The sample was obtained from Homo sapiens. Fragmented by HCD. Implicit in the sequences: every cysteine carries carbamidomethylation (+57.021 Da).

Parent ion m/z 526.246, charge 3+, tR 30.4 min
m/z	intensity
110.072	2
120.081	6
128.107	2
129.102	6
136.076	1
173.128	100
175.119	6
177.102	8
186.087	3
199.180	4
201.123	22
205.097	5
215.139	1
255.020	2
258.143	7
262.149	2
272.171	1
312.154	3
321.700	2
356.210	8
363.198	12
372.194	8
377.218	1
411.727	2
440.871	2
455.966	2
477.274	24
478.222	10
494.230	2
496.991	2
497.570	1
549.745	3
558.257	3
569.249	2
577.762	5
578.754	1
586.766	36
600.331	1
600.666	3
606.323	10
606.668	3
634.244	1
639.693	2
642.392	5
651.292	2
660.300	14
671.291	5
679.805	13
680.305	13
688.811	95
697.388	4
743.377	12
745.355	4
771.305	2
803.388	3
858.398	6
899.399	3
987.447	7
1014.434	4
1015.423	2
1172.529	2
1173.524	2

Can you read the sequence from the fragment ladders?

With a charge of 3+, the precursor at m/z 526.246 amounts to 1575.716 Da as a neutral molecule.

For the y series, read from the C-terminus and start from water plus a proton (19.018):
y1 175.119: +156.101 = R
y2 262.149: +87.030 = S
y3 363.198: +101.049 = T
y4 478.222: +115.024 = D
y5 606.323: +128.101 = K
y6 743.377: +137.054 = H
y7 858.398: +115.021 = D
y8 987.447: +129.049 = E
y10 1172.529: +185.082 = maybe A + N, or G + Q; order not shown
Between the last y ion and the whole peptide (MH+): 404.19 = a gap, not read here

b series, reading in from the N-terminus, initial value a proton (1.007):
b2 201.123: +200.116 = maybe L/I + S, or T + V; order not shown
b3 258.143: +57.020 = G

Between the cleavages of b 258.143 and y 1172.529, by the precursor mass: 147.06 = F

Result: [gap 200.116]GF[gap 185.082]EDHKDTSR, incomplete where a mass is shown.

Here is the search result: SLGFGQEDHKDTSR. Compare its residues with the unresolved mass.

- SL: calculated 200.116, observed 200.116
- GQ: calculated 185.080, observed 185.082
Peptide mass: 1575.728 Da (calculated).

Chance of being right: 90%
Annotation:
110.072: H immonium
120.081: F immonium
173.128: a2
175.119: y1
177.102: internal GF-CO
186.087: internal GQ
201.123: b2
205.097: internal GF
258.143: b3
262.149: y2
363.198: y3
372.194: y6++
478.222: y4
494.230: y8++
549.745: y9-NH3++
558.257: y9++
577.762: y10-H2O++
586.766: y10++
606.323: y5
651.292: y11-H2O++
660.300: y11++
679.805: y12-H2O++
680.305: y12-NH3++
688.811: y12++
743.377: y6
745.355: y13++
858.398: y7
987.447: y8
1172.529: y10
1173.524: y10 M+1